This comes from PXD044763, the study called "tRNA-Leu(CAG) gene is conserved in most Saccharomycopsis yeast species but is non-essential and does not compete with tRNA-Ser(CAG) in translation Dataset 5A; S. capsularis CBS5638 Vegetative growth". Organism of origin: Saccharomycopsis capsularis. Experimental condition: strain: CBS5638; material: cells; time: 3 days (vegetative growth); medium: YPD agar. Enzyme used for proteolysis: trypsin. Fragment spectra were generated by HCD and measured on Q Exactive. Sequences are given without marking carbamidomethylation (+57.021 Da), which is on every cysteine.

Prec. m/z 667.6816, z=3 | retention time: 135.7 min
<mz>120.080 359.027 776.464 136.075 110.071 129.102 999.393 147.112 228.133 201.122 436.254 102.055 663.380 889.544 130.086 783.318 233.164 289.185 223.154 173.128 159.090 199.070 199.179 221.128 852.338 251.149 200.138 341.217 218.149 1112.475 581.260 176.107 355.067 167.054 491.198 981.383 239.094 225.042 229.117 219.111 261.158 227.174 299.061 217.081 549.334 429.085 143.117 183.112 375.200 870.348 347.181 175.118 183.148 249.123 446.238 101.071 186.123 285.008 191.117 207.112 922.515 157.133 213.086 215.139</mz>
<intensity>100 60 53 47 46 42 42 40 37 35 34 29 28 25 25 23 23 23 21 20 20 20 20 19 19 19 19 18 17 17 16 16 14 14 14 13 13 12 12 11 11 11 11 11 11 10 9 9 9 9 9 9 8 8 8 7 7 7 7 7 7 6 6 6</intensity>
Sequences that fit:
- HINTDSDSELLLNIFAAK, probability 0.99
Modified residues: none
Theoretical neutral mass: 2000.0215 Da
Mass error: +0.7 ppm
Intensity explained: 72%
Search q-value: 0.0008
Annotation: 147.11 y1, 218.15 y2, 289.19 y3, 436.25 y4, 549.33 y5, 663.38 y6, 776.46 y7, 889.54 y8, 251.15 b2, 581.26 b5, 783.32 b7, 870.35 b8, 999.39 b9, 1112.48 b10, 129.10 y1-H2O, 130.09 y1-NH3, 200.14 y2-H2O, 201.12 y2-NH3, 347.18 b3-H2O, 852.34 b8-H2O, 981.38 b9-H2O, 491.20 b9-H2O(2+), 223.15 a2, 191.12 internal-FA-CO, 199.07 internal-TD-H2O, 199.18 internal-LL-CO, 217.08 internal-TD, 219.11 internal-FA, 227.17 internal-LL, 228.13 internal-IN, 233.16 internal-IF-CO, 261.16 internal-IF, 341.22 internal-LLN, 375.20 internal-NIF, 446.24 internal-NIFA, 102.06 Imm-E, 110.07 Imm-H, 120.08 Imm-F